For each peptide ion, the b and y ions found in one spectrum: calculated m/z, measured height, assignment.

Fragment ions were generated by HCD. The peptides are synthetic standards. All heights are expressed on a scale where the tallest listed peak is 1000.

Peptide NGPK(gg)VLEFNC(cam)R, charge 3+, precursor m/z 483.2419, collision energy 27
172.072;70[b_2] 175.119;50[y_1] 225.100;10[y_3^2] 256.135;10[b_4^2] 269.124;30[b_3] 298.634;120[y_4^2] 305.669;20[b_5^2] 335.150;110[y_2] 362.211;30[b_6^2] 363.155;10[y_5^2]
419.697;50[y_6^2] 426.732;10[b_7^2] 449.193;440[y_3] 511.262;70[b_4] 590.301;20[y_8^2] 596.261;1000[y_4] 610.331;400[b_5] 638.827;240[y_9^2] 667.338;70[y_10^2] 725.304;960[y_5]
838.388;220[y_6] 852.457;70[b_7] 937.456;50[y_7]

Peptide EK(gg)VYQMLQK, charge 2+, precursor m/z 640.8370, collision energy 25
147.113;270[y_1] 275.171;200[y_2] 372.188;170[b_2] 388.255;180[y_3] 471.256;100[b_3] 519.296;260[y_4] 576.316;120[y_8^2] 647.354;240[y_5] 810.418;740[y_6] 909.486;1000[y_7]

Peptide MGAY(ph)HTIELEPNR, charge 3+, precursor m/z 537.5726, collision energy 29
175.119;120[y_1] 189.069;90[b_2] 193.611;60[y_3^2] 260.106;10[b_3] 289.162;20[y_2] 320.601;30[b_5^2] 371.125;110[b_6^2] 386.215;670[y_3] 427.667;50[b_7^2] 492.188;140[b_8^2]
515.257;300[y_4] 548.730;50[b_9^2] 554.791;60[y_9^2] 613.252;10[b_10^2] 628.341;380[y_5] 640.195;90[b_5] 676.306;50[y_10^2] 711.824;100[y_11^2] 740.335;1000[y_12^2] 757.384;560[y_6]
854.327;20[b_7] 870.468;180[y_7] 971.516;130[y_8] 983.369;80[b_8] 1096.453;20[b_9]

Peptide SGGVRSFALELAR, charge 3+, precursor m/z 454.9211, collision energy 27
145.061;120[b_2] 175.119;150[y_1] 180.124;10[y_3^2] 202.082;30[b_3] 229.130;30[b_5^2] 246.156;150[y_2] 301.187;80[y_5^2] 346.180;40[b_7^2] 359.240;580[y_3] 381.698;70[b_8^2]
438.240;10[b_9^2] 457.252;40[b_5] 488.283;1000[y_4] 531.806;80[y_9^2] 544.284;30[b_6] 559.304;30[b_11^2] 581.341;80[y_10^2] 601.367;520[y_5] 609.851;660[y_11^2] 638.362;670[y_12^2]
672.404;140[y_6] 691.352;220[b_7] 762.389;850[b_8] 875.473;190[b_9] 1004.516;70[b_10]